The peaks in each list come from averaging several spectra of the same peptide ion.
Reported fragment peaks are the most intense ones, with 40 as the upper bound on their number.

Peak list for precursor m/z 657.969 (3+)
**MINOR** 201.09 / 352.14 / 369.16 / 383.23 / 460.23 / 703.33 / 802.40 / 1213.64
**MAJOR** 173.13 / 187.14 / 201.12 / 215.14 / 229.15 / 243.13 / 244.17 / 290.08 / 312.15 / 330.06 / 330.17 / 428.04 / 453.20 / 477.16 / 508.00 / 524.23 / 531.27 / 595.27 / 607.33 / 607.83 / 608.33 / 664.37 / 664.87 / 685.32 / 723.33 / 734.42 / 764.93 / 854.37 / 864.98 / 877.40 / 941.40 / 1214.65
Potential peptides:
* LTDSGTGAVTQSMQAAMM(ox)R (0.55)
* LTDSGTGAVTQSMQAAM(ox)MR (0.45)
Organism: Escherichia coli
Peak labels for the leading candidate: 187.14 a2, 215.14 b2, 312.15 b3-H2O, 330.17 b3, 453.20 y3, 460.23 y4-CH4SO, 524.23 y4, 531.27 y5-CH4SO, 595.27 y5, 685.32 b8-H2O, 703.33 b8, 723.33 y6, 802.40 b9, 854.37 y7, 877.40 y8-CH4SO, 941.40 y8

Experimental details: Organism of origin: Escherichia coli. Peptides were fragmented with HCD.